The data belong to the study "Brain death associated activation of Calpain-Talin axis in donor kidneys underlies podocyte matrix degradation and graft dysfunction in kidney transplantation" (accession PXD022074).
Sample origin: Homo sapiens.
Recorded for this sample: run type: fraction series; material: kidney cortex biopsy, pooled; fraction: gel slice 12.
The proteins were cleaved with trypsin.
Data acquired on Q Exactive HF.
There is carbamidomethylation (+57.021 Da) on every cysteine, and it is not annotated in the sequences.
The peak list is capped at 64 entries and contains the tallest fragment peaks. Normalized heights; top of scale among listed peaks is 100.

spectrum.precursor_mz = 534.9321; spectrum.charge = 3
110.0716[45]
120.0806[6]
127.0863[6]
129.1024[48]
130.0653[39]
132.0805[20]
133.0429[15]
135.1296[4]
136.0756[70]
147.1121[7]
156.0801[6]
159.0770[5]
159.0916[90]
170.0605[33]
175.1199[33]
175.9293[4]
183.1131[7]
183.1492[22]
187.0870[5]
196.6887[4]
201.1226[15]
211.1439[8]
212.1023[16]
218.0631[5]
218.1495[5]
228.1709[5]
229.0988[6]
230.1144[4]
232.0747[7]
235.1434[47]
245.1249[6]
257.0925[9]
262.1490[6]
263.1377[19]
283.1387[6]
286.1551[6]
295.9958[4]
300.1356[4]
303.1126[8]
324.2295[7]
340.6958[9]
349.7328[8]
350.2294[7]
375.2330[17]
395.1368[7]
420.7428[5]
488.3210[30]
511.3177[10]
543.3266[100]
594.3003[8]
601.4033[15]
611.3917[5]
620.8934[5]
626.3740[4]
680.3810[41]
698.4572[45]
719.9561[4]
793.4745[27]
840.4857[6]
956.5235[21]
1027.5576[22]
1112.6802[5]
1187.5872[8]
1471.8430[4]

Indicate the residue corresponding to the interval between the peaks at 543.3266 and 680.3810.
Observed difference: 137.0544. Matching residue: histidine (H). Residue mass: 137.0589.

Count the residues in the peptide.
Its length is 14 residues.

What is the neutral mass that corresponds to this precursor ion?
1601.774 Da, which is the difference m/z − 1.00728 multiplied by 3.

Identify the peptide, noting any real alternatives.
1. WSAACAYLHPALSR (99%)

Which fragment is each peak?
175.1199 → y1
262.1490 → y2
375.2330 → y3
543.3266 → y5
680.3810 → y6
340.6958 → y6++
793.4745 → y7
956.5235 → y8
1027.5576 → y9
1187.5872 → y10
594.3003 → y10++
245.1249 → y2-NH3
159.0770 → internal-SA
183.1131 → internal-LS-H2O
201.1226 → internal-LS
212.1023 → internal-SAA-H2O
230.1144 → internal-SAA
232.0747 → internal-AC
303.1126 → internal-AAC
395.1368 → internal-CAY
110.0716 → Imm-H
133.0429 → Imm-C(cam)
136.0756 → Imm-Y
159.0916 → Imm-W

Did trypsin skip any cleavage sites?
No site was missed.

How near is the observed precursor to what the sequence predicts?
The expected m/z is 534.9330, making the error -1.8 ppm.